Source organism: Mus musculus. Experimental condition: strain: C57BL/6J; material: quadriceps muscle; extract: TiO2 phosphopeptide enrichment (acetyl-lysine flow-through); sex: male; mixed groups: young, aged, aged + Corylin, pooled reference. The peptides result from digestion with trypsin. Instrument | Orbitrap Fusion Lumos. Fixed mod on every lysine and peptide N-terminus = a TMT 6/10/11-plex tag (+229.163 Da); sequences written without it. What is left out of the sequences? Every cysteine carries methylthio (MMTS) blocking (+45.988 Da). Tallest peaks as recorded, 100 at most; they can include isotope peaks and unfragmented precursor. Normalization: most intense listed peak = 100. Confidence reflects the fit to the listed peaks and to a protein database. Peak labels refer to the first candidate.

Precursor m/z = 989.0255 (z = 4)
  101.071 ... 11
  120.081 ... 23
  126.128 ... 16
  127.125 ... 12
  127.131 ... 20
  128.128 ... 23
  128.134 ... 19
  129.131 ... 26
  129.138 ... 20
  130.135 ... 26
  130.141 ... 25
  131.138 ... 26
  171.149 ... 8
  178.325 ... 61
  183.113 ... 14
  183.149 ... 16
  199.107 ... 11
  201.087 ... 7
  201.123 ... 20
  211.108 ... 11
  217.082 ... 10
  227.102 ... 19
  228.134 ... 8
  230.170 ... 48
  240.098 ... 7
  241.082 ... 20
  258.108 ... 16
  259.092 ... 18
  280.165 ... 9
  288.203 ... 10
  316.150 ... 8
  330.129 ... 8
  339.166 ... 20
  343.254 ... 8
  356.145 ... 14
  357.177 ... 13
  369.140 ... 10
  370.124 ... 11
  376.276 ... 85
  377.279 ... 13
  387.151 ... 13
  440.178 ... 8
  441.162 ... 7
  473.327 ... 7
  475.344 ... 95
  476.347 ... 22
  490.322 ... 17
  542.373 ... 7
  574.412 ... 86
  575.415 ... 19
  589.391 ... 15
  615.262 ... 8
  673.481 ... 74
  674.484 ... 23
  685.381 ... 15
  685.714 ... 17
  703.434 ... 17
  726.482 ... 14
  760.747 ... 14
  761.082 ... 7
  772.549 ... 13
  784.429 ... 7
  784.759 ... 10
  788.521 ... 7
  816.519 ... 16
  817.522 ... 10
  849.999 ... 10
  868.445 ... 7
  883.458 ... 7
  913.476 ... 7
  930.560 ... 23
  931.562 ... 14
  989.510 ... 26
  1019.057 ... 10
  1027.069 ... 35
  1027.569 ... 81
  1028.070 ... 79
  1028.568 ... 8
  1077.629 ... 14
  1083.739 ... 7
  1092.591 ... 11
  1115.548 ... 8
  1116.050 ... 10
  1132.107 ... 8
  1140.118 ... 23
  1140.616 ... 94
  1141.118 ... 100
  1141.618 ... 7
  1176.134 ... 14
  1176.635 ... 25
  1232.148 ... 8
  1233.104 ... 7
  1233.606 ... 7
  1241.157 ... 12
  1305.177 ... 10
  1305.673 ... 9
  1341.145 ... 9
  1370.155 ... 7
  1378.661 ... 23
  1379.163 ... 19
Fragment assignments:
  101.07 immonium Q
  120.08 immonium F
  126.13 reporter ion
  127.13 reporter ion
  127.13 reporter ion
  128.13 reporter ion
  128.13 reporter ion
  129.13 reporter ion
  129.14 reporter ion
  130.14 reporter ion
  130.14 reporter ion
  131.14 reporter ion
  228.13 int. GGL
  230.17 cleaved tag
  316.15 int. SEV
  343.25 b1
  376.28 y1
  377.28 y1 M+1
  475.34 y2
  476.35 y2 M+1
  490.32 b2
  574.41 y3
  575.42 y3 M+1
  589.39 b3
  673.48 y4
  674.48 y4 M+1
  703.43 b5
  772.55 y5
  788.52 a6
  816.52 b6
  817.52 b6 M+1
  930.56 b7
  931.56 b7 M+1
  1077.63 b8
  1115.55 b18++
  1116.05 b18++ M+1
  1341.15 b22-NH3++
Top candidate: LFVGGLNFNTDEQALEDHFSSFGPISEVVVVK (90%)
Chemical formula: C176[13C]8H280N40[15N]2O54 | Mass error: +1.6 ppm | Explained intensity: 45% | Backbone bonds with an ion: 13 of 31 | Protein match: RNA-binding protein 3 (Rbm3, O89086) | Location: 8-39 | Species: Mus musculus | Observed mass: 3952.073 Da | Stretches of unproven order: N9-H18, F19-E27